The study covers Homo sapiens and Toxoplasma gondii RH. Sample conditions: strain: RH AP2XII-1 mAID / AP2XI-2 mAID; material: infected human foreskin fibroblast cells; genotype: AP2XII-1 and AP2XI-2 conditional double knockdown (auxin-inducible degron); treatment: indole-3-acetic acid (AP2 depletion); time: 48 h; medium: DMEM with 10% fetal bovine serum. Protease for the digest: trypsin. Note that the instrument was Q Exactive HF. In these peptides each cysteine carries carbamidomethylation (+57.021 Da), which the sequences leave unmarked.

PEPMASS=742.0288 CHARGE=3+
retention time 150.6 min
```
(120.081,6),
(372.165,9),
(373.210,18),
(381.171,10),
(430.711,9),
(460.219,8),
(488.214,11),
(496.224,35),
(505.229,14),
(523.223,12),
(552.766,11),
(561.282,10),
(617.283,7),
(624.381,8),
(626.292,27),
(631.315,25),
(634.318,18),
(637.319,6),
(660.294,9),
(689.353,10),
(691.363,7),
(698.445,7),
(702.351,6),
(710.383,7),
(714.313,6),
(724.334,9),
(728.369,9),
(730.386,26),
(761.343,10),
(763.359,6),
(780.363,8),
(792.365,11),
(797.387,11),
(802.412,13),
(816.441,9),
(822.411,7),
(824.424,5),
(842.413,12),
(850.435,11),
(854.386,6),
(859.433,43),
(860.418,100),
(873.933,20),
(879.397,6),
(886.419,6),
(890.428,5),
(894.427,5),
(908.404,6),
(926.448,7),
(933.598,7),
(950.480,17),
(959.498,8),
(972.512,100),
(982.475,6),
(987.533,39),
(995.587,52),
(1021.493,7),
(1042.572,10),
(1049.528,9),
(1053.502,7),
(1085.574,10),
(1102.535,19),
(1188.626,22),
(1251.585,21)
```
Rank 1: HDAAQHTFTLEIPEGGFPEK (secure)
Modified residues: none; Calculated mass: 2223.0596 Da; Precursor mass error: +2.2 ppm; Share of listed intensity explained: 38%; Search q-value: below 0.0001; Order not shown by the fragments: H1-Q5, G15-F17, P18-K20
Peaks accounted for: 373.210 = y3 | 634.318 = y6 | 763.359 = y7 | 860.418 = y8 | 430.711 = y8²⁺ | 1102.535 = y10 | 523.223 = b5 | 660.294 = b6 | 761.343 = b7 | 381.171 = b7²⁺ | 908.404 = b8 | 505.229 = b9²⁺ | 1251.585 = b11 | 626.292 = b11²⁺ | 926.448 = b17²⁺ | 617.283 = y6-NH3 | 842.413 = y8-H2O | 372.165 = b7-H2O²⁺ | 496.224 = b9-H2O²⁺ | 552.766 = b10-H2O²⁺ | 488.214 = internal-PEGGF | 120.081 = Imm-F
Likely also present: GLDNILEVGAQEAR, charge 2, m/z 742.89; its peaks: 631.315 = y6 | 730.386 = y7 | 859.433 = y8 | 972.512 = y9